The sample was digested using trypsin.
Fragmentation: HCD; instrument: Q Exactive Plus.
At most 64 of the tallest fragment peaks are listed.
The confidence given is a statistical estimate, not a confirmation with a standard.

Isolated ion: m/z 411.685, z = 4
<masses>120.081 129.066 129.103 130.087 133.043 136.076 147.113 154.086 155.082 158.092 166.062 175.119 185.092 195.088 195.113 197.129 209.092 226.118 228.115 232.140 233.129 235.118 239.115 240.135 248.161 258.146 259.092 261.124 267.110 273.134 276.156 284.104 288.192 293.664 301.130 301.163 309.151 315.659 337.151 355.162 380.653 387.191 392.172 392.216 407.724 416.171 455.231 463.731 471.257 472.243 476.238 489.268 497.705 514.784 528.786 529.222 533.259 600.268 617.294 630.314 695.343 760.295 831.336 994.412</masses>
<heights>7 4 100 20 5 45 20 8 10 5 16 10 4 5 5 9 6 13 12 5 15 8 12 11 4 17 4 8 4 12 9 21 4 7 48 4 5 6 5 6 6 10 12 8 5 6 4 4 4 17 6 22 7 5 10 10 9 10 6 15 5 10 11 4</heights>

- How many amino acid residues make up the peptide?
  Its length is 14 residues.

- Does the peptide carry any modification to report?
  Yes. Modification entry: carbamidomethylation on C9 and carbamidomethylation on C12.

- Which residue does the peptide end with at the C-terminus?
  The residue is arginine (R).

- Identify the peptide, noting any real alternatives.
  HTGEKPYAC(cam)AHC(cam)GR [0.99]

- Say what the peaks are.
  y1 at 175.119 | y2 at 232.140 | y3 at 392.172 | y5 at 600.268 | y6 at 760.295 | y6++ at 380.653 | y7 at 831.336 | y7++ at 416.171 | y8++ at 497.705 | b2 at 239.115 | y1-NH3 at 158.092 | imm(C(cam)) at 133.043 | imm(Y) at 136.076

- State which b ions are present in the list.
  b2.

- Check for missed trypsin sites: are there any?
  It has none.